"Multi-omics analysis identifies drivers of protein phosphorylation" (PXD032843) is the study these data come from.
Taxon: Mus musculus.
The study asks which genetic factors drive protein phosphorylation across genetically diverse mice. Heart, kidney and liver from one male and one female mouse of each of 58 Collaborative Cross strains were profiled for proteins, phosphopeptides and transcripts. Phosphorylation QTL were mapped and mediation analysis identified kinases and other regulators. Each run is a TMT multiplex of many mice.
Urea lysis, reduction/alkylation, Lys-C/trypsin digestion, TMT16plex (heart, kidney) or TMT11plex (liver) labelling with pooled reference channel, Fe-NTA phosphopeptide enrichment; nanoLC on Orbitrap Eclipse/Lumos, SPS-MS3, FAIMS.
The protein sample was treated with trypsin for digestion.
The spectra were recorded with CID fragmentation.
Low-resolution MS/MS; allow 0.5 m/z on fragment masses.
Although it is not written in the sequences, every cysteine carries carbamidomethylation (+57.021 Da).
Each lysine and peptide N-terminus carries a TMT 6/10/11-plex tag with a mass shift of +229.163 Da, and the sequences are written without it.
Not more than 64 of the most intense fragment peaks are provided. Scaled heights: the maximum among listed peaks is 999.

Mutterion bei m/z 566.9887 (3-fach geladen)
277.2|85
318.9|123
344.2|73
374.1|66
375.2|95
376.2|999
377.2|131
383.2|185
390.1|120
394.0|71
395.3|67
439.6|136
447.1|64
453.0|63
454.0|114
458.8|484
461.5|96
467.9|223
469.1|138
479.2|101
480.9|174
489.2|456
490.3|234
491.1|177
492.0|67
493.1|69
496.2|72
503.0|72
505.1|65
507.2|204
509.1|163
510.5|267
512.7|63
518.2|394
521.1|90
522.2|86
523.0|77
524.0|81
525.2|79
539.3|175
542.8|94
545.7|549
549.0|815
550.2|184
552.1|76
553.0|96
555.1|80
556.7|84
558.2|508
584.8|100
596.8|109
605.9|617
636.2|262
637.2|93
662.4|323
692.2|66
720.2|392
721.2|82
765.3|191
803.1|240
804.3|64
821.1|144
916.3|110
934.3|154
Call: S(ph)LPITIEM(ox)LK
Confidence: almost certain, 98%
Alternatives: none found
PTMs: phosphorylation on S1 and oxidation on M8
Elemental formula: C68[13C]8H134N13[15N]2O23PS
Precursor mass error: -0.1 ppm
Intensity explained: 44%
Bonds covered: 6 of 9
Species: Mus musculus
Neutral mass: 1697.944 Da
Order taken from the database: S1-I4
Fragment ions: 376.2 (y(1)) | 489.2 (y(2)) | 636.2 (y(3)) | 765.3 (y(4)) | 383.2 (y(4)^2) | 439.6 (y(5)^2) | 720.2 (b(4)) | 821.1 (b(5)) | 934.3 (b(6)) | 467.9 (b(6)^2) | 605.9 (b(8)^2) | 662.4 (b(9)^2) | 509.1 (b(3)-H3PO4) | 458.8 (b(6)-H2O^2) | 556.7 (b(8)-H3PO4^2) | 596.8 (b(8)-H2O^2) | 692.2 (a(4)) | 377.2 (y(1)+i) | 637.2 (y(3)+i) | 721.2 (b(4)+i)